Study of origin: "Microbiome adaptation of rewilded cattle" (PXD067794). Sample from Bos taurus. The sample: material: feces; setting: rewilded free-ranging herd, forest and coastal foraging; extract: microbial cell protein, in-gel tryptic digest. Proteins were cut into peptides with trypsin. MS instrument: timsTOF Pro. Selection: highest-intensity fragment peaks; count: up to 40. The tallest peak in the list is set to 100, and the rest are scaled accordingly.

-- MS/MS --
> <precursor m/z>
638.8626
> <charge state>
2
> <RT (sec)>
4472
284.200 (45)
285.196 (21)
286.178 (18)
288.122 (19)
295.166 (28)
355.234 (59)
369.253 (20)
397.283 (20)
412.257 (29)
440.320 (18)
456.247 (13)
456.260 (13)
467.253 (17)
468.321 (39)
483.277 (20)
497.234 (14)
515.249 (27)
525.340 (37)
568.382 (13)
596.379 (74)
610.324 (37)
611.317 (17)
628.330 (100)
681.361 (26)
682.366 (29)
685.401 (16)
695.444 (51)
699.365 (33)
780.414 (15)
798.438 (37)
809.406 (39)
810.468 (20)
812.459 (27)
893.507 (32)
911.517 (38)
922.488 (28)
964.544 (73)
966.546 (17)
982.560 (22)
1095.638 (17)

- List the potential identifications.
  ALVALGAVDTALY (high, 99%)

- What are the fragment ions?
  596.38: b7
964.54: b11-H2O
355.23: b4
695.44: b8
284.20: b3
809.41: y8
468.32: b5
911.52: b10
525.34: b6
893.51: b10-H2O
295.17: y2
922.49: y9
982.56: b11
810.47: b9
397.28: internal LVAL
288.12: internal DTA
440.32: a5
286.18: internal TAL
1095.64: b12
467.25: y4
568.38: a7

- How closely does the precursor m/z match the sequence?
  We calculate m/z 638.8610, so the error is +2.5 ppm.